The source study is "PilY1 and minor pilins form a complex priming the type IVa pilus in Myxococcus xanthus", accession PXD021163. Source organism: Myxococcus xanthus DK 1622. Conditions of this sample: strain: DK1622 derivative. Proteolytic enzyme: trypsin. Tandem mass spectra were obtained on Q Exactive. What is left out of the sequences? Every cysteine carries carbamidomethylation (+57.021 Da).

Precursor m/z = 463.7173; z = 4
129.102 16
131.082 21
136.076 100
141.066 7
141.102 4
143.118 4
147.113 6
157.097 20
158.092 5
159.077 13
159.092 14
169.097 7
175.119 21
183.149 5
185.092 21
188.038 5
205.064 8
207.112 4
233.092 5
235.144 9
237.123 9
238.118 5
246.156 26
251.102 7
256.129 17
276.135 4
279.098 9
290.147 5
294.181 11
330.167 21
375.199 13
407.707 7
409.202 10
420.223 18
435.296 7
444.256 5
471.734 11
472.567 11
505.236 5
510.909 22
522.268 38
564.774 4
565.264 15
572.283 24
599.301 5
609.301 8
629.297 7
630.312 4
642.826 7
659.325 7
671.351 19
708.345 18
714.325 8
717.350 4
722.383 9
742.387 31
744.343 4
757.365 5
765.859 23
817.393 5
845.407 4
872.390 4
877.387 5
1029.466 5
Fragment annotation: y1 +R = 175.119, y2 +A = 246.156, y3 +E = 375.199, y4 +F = 522.268, y5 +H = 659.325, y5++ = 330.167, y7 +GT = 817.393, y7++ = 409.202, y9 +PD = 1029.466, y11++ +VR = 642.826, y12++ +M = 708.345, y12+++ = 472.567, y13++ +D = 765.859, y13+++ = 510.909, y14+++ +Y = 565.264, b2 +GT = 159.077, y1-NH3 = 158.092, y4-NH3 = 505.236, b2-H2O = 141.066, a2 = 131.082, int YD-CO = 251.102, int YD = 279.098, imm(Y) = 136.076
Potential peptides:
  GTYDMVRPDGTHFEAR (firm, 99%)
Modifications: none | Backbone bonds with an ion: 11 of 15 | Protein: Protein ApaG (MXAN_1536, Q1DC35) | Position in protein: 100-115 | Taxon: Myxococcus xanthus | Observed mass: 1850.840 Da